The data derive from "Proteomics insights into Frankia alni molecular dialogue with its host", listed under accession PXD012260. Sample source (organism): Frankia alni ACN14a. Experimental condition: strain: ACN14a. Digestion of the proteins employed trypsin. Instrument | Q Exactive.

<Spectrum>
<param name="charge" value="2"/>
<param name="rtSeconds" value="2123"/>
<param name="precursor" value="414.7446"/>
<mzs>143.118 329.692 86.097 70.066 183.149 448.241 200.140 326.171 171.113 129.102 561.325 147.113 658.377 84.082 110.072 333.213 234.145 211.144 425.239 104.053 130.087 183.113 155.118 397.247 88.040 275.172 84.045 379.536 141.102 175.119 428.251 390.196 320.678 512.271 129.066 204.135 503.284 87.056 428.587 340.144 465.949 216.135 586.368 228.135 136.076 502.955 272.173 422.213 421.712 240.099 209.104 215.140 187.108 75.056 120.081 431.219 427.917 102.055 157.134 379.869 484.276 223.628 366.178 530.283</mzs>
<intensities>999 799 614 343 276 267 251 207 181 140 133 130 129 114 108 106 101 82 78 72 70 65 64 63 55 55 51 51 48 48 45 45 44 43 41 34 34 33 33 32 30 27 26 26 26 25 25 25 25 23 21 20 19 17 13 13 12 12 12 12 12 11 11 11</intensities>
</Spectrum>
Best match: GLPIDVSK (confidence 0.99)
Modified residues: none
Calculated mass: 827.4753 Da
Intensity explained: 75%
Backbone bonds with an ion: 6 of 7
Peak assignments:
147.113,y1
234.145,y2
333.213,y3
448.241,y4
561.325,y5
658.377,y6
329.692,y6²⁺
171.113,b2
129.102,y1-H2O
130.087,y1-NH3
216.135,y2-H2O
431.219,y4-NH3
143.118,a2
183.149,int. LP-CO
187.108,int. VS
211.144,int. LP
326.171,int. PID
425.239,int. PIDV
512.271,int. PIDVS
70.066,immonium P
84.082,immonium K-NH3
86.097,immonium L/I
88.040,immonium D